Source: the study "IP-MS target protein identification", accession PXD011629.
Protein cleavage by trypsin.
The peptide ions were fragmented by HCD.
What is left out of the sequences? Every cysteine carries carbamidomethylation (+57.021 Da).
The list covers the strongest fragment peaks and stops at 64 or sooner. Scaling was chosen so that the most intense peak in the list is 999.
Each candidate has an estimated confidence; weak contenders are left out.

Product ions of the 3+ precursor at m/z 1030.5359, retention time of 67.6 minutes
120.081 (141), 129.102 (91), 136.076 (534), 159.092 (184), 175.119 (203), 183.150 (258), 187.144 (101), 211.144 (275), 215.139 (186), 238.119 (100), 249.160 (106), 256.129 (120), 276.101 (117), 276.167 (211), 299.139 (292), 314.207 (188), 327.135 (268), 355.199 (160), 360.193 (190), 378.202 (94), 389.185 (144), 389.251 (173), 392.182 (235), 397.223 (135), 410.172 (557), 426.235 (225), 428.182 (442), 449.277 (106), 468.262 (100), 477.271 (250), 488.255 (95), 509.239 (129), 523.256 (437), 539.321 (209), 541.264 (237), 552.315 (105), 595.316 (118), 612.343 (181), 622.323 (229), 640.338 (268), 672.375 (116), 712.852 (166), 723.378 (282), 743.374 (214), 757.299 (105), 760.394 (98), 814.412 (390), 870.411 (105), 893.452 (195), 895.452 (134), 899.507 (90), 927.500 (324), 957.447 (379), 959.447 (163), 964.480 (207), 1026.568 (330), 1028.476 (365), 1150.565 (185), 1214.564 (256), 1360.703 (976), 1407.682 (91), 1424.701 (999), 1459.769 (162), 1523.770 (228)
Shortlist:
#1 YYTLVPSAVALGM(+15.99)AIVPLWASM(+15.99)GNYITR: confident, 99%
Calculated monoisotopic mass: 3088.5766 Da
Precursor mass error: +3.0 ppm
Bonds covered: 16 of 27
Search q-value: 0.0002
Protein match: Protein unc-93 homolog B1 (UNC93B1, Q9H1C4)
Protein positions: 158-185
Observed mass: 3088.586 Da
Stretches of unproven order: P6-A8, V9-I15, P17-L18, G23-N24
Annotation:
ion	m/z
y12	1424.70
y12-64	1360.70
b3-18	410.17
imm(Y)	136.08
b3	428.18
b4-18	523.26
y8	957.45
y9	1028.48
a2	299.14
y6	723.38
int(PL)	211.14
b2	327.14
b5	640.34
int(PL-28)	183.15
y10	1214.56
int(YTLV)	477.27
b4	541.26
b5-18	622.32
y13	1523.77
int(PSAVA)	426.24
y2	276.17
int(PSAVAL)	539.32
y9-64	964.48
y1	175.12
y8-64	893.45
int(YTL-18)	360.19
int(TLV)	314.21
int(TL)	215.14
y10-64	1150.57
imm(W)	159.09
a5	612.34
y3	389.25
y12^2	712.85
y13-64	1459.77
int(VPSA)	355.20
int(ALGM(+15.99))	389.19
int(PLW)	397.22
b8	895.45
int(PSA)	256.13
int(GM(+15.99)A)	276.10
y4	552.32
y7	870.41
int(TL-28)	187.14
int(PLWA)	468.26
int(PSA-18)	238.12
int(YTL)	378.20
y12-17	1407.68